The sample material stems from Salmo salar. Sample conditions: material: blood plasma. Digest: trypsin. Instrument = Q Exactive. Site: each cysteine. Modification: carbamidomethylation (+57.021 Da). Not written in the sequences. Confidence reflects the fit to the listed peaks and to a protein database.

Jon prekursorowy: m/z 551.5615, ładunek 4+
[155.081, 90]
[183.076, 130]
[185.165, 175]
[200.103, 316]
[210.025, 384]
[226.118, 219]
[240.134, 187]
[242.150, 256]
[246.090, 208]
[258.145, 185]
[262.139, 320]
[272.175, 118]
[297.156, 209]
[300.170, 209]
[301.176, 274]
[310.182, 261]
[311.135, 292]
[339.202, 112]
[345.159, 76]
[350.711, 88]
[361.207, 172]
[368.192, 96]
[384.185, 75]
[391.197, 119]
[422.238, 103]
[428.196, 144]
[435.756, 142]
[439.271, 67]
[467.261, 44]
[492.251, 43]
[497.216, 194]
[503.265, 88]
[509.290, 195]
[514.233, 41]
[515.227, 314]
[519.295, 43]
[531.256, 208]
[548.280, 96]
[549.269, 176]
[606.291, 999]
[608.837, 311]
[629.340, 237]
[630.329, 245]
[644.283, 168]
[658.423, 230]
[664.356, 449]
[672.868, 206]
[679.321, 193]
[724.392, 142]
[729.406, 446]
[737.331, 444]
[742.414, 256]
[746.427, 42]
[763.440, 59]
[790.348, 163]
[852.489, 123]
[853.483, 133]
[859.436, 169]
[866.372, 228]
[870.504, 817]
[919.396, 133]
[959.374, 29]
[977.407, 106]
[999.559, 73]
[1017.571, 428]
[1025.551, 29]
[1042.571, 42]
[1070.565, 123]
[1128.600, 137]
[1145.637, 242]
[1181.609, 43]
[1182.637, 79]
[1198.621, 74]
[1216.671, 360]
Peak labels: 658.423 = y5; 870.504 = y7; 435.756 = y7^2; 1017.571 = y8; 509.290 = y8^2; 1145.637 = y9; 1216.671 = y10; 608.837 = y10^2; 672.868 = y11^2; 729.406 = y12^2; 548.280 = b4; 746.427 = b6; 258.145 = y2-H2O; 852.489 = y7-H2O; 853.483 = y7-NH3; 999.559 = y8-H2O; 1128.600 = y9-NH3; 664.356 = y11-NH3^2; 240.134 = b2-NH3; 368.192 = b3-NH3; 531.256 = b4-NH3; 629.340 = b5-H2O; 630.329 = b5-NH3; 391.197 = QYV internal; 519.295 = KQYV internal
Proposed sequence: QKQYVVLQAQFPDRLLEK - 0.90
Modifications: none
Formula: C101H163N27O28
Error: +0.4 ppm
Share of listed intensity explained: 40%
Backbone bonds with an ion: 8 of 17
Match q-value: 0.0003
Residues the ladder does not order: Q1-Y4, P12-D13, R14-K18